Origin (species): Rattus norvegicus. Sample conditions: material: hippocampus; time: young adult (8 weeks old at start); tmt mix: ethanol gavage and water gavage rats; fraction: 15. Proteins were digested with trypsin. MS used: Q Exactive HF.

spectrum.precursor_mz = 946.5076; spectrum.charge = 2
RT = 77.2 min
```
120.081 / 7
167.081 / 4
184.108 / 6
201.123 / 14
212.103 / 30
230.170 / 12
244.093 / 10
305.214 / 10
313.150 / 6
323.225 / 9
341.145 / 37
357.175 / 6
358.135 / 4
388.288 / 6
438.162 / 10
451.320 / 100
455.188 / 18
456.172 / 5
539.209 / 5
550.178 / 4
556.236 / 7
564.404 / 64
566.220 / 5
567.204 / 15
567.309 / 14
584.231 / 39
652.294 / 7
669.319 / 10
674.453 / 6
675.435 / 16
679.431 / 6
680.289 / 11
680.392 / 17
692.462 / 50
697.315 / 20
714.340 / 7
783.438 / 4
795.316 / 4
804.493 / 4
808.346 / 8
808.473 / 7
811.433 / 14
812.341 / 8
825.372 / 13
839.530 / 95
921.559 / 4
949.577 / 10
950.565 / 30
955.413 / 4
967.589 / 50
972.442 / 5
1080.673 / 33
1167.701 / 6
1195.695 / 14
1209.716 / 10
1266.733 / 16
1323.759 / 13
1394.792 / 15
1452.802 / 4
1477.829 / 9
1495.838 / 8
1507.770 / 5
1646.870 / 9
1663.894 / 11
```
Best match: DIPNENELQFQIK[+304.2071] (0.99)
Modified residues: a TMTpro tag on K13
Elemental formula: C78[13C]7H135N19[15N]2O27
Monoisotopic mass: 1891.0012 Da
Explained intensity: 70%
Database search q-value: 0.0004
Source protein: AP-2 complex subunit beta (Ap2b1, P62944)
Organism: Rattus norvegicus
Order not shown by the fragments: D1-I2, P3-N4
Interpreted peaks: 120.081 (imm F); 184.108 (PN-CO internal); 201.123 (a2); 212.103 (PN internal); 244.093 (NE internal); 305.214 (cleaved tag); 341.145 (PNE internal); 357.175 (NEL internal); 358.135 (NEN internal); 451.320 (y1); 455.188 (PNEN internal); 564.404 (y2); 584.231 (PNENE internal); 674.453 (y3-H2O); 675.435 (y3-NH3); 692.462 (y3); 697.315 (PNENEL internal); 795.316 (b7-NH3); 812.341 (b7); 839.530 (y4); 950.565 (y5-NH3); 967.589 (y5); 1080.673 (y6); 1209.716 (y7); 1323.759 (y8); 1452.802 (y9); 1646.870 (y11-NH3); 1663.894 (y11)